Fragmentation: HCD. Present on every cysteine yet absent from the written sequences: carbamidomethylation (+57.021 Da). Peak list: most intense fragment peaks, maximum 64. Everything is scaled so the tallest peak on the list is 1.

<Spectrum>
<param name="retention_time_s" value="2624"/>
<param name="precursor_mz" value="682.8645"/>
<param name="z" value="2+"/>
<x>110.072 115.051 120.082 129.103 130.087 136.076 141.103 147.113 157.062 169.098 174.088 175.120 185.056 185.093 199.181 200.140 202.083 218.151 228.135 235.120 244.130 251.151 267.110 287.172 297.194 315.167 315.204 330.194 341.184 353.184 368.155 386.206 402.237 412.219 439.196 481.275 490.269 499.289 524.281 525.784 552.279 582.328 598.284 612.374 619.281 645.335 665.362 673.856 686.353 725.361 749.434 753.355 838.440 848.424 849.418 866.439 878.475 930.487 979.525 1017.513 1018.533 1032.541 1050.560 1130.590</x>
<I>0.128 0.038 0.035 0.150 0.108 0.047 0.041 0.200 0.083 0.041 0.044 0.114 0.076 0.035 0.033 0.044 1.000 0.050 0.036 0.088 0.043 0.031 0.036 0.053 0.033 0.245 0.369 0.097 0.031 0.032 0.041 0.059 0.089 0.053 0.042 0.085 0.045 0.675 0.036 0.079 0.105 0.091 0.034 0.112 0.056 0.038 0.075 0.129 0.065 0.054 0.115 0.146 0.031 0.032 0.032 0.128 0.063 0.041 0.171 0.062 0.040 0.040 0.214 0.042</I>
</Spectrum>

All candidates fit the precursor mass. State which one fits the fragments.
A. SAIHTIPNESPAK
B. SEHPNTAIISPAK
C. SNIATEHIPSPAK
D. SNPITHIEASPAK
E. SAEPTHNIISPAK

Option C. In terms of matched b and y ions, the counts are 4 for A, 4 for B, 18 for C, 7 for D and 4 for E.

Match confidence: secure, 99%
Annotated peaks: 147.113 = y1; 218.151 = y2; 315.204 = y3; 402.237 = y4; 499.289 = y5; 612.374 = y6; 749.434 = y7; 878.475 = y8; 979.525 = y9; 490.269 = y9 2+; 1050.560 = y10; 525.784 = y10 2+; 582.328 = y11 2+; 202.083 = b2; 315.167 = b3; 386.206 = b4; 753.355 = b7; 866.439 = b8; 129.103 = y1-H2O; 130.087 = y1-NH3; 200.140 = y2-H2O; 297.194 = y3-H2O; 481.275 = y5-H2O; 185.056 = b2-NH3; 598.284 = b6-H2O; 848.424 = b8-H2O; 849.418 = b8-NH3; 174.088 = a2; 287.172 = a3; 725.361 = a7; 838.440 = a8; 673.856 = prec-H2O 2+; 141.103 = internal PA-CO; 169.098 = internal PA; 185.093 = internal PS; 228.135 = internal NI; 251.151 = internal HI; 267.110 = internal EH; 353.184 = internal PSPA; 368.155 = internal TEH; 439.196 = internal ATEH; 110.072 = imm H